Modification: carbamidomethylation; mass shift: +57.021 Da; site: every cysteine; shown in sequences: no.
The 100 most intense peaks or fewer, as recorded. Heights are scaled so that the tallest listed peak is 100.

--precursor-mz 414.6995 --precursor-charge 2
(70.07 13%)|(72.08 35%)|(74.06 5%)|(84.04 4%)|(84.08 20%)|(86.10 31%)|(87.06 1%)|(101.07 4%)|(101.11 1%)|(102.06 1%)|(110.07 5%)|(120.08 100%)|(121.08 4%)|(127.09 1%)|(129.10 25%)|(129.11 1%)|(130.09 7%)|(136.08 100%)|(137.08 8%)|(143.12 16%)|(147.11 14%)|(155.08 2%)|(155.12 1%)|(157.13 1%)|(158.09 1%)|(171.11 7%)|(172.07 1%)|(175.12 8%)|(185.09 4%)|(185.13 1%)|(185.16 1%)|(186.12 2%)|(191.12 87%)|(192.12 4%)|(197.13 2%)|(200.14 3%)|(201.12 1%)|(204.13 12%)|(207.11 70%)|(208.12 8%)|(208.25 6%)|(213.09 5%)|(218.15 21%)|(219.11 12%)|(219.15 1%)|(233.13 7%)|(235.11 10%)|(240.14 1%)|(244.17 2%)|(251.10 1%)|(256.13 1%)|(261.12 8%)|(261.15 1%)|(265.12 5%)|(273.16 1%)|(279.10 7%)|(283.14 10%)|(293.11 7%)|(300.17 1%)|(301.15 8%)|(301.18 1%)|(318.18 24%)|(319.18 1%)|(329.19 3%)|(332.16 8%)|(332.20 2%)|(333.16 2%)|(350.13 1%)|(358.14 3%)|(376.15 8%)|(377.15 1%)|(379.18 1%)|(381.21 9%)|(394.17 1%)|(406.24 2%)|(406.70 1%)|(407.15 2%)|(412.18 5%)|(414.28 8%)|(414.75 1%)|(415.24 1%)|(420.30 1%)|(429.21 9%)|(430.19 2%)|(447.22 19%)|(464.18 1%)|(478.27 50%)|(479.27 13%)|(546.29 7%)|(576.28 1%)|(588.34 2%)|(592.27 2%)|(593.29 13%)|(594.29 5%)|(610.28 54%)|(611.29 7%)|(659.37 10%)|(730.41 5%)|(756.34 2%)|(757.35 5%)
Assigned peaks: immonium F = 120.08, immonium Y = 136.08, a2+ = 191.12, y5+ = 610.28, y1-H2O+ = 129.10, y3+ = 318.18, immonium K-NH3 = 84.08, y4+ = 447.22, y1+ = 147.11, b2+ = 219.11, y2+ = 204.13, y4-H2O+ = 429.21, y3-NH3+ = 301.15, immonium Y M+1 = 137.08, internal-YE = 293.11, y5+ M+1 = 611.29, y1-NH3+ = 130.09, y6+ = 757.35, internal-YE-CO = 265.12, immonium E-H2O = 84.04, immonium F M+1 = 121.08, a2+ M+1 = 192.12, y5-H2O+ = 592.27, y2-H2O+ = 186.12, internal-YEN = 407.15, y4-NH3+ = 430.19, y6++ = 379.18, immonium N = 87.06, internal-YENG = 464.18, y3-H2O+ = 300.17, y3+ M+1 = 319.18, internal-NG = 172.07, immonium K = 101.11, immonium E = 102.06
Possible peptides:
- AFYENGK - confident
PTMs: none
Formula: C38H53N9O12
Precursor error: +3.7 ppm
Share of listed intensity explained: 54%
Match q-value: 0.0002
Measured neutral mass: 827.384 Da
Stretches of unproven order: none

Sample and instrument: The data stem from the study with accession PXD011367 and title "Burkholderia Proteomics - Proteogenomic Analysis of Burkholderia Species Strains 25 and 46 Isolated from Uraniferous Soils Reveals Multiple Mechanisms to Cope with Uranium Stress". Sampled organism(s): Burkholderia sp. H5.7(2011). Cell pellets lysed in SDS buffer with freeze-thaw and bead beating; SDS-PAGE lanes cut into four sections, in-gel trypsin digestion; nanoLC C18 60 min gradient, Q Exactive HF data-dependent MS/MS; three technical replicates. Experimental condition: strain: SRS-46; genome: SAMN08567954; material: cells; treatment: untreated (no uranium); dose: 0 µM uranium; time: 1 day; medium: 4 M medium with 0.04% yeast extract. The sample was digested using trypsin.